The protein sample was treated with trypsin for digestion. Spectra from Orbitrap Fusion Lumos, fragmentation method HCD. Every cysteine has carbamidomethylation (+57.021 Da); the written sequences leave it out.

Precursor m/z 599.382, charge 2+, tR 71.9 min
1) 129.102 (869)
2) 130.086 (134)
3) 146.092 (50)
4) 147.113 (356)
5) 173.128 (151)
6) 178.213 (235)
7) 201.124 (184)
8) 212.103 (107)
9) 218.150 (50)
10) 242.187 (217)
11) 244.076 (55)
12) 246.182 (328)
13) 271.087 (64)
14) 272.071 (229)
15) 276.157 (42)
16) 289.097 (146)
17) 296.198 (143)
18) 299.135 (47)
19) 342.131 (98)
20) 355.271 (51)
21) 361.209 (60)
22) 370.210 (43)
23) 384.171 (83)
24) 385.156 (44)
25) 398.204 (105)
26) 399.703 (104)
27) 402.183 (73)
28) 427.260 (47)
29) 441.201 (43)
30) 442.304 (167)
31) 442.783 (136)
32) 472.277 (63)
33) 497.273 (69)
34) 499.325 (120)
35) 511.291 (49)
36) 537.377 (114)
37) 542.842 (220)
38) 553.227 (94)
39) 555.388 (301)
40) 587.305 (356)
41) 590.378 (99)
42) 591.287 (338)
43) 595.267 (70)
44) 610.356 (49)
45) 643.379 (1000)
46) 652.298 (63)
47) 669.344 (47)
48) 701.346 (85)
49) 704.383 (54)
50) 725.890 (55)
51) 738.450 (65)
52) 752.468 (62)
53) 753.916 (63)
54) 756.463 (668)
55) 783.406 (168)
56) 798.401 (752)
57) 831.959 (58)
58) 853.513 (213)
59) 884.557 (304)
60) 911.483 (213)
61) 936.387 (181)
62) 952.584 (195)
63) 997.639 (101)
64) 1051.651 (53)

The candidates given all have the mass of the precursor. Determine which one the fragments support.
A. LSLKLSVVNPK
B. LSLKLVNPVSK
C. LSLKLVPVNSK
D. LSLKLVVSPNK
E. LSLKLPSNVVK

E; LSLKLPSNVVK.

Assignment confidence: 0.99
Annotation: y1-H2O = 129.10, y1-NH3 = 130.09, y1 = 147.11, a2 = 173.13, b2 = 201.12, int LK = 242.19, y2 = 246.18, b3-H2O = 296.20, int PSN = 299.14, int LKL = 355.27, int PSNV = 398.20, b8++ = 427.26, b4 = 442.30, y8++ = 442.78, int PSNVV = 497.27, y9++ = 499.33, b5-H2O = 537.38, y10++ = 542.84, b5 = 555.39, prec-H2O++ = 590.38, y6 = 643.38, y7-H2O = 738.45, y7 = 756.46, b8 = 853.51, y8 = 884.56, b9 = 952.58, y9 = 997.64, b10 = 1051.65